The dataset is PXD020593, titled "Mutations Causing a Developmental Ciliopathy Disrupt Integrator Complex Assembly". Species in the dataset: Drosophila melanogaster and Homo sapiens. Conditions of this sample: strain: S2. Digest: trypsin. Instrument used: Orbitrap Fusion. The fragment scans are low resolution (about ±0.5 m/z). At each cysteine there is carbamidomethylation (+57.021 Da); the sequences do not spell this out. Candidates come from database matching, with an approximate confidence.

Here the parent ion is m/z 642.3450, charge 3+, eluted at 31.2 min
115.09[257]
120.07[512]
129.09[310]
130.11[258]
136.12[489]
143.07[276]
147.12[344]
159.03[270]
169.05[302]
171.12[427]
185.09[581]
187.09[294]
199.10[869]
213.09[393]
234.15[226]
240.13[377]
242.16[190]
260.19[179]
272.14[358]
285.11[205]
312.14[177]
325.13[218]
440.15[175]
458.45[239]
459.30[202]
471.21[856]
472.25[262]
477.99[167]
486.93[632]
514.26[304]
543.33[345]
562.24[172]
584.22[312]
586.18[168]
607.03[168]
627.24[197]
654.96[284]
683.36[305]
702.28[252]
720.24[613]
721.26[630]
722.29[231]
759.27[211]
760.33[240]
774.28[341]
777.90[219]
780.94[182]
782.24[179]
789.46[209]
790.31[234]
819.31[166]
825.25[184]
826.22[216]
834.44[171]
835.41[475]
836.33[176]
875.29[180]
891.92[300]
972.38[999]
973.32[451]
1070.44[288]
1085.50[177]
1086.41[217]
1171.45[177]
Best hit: AAIDVFHMEEVVLPGAVK
Confidence in the match: firm
Lower-ranked matches: none close
Modifications: none
Molecular formula: C88H141N21O25S
Theoretical neutral mass: 1924.0128 Da
Explained intensity: 28%
Cleavages seen: 11 of 17
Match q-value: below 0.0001
Protein match: Mediator of RNA polymerase II transcription subunit 12 (kto, Q9VW47)
Protein positions: 1524-1541
Organism: Drosophila melanogaster
Measured neutral mass: 1924.013 Da
Order taken from the database: V5-F6, M8-E10, P14-G15, A16-V17
Fragment annotation: a2 115.09 | imm(F) 120.07 | y1-H2O 129.09 | b2 143.07 | y1 147.12 | y3++ 159.03 | y5 471.21 | y5 isotope 472.25 | y6 584.22 | y11++ 586.18 | y12++ 654.96 | y7 683.36 | y14++ 777.90 | y8 782.24 | y15++ 835.41 | y16++ 891.92 | y11 1171.45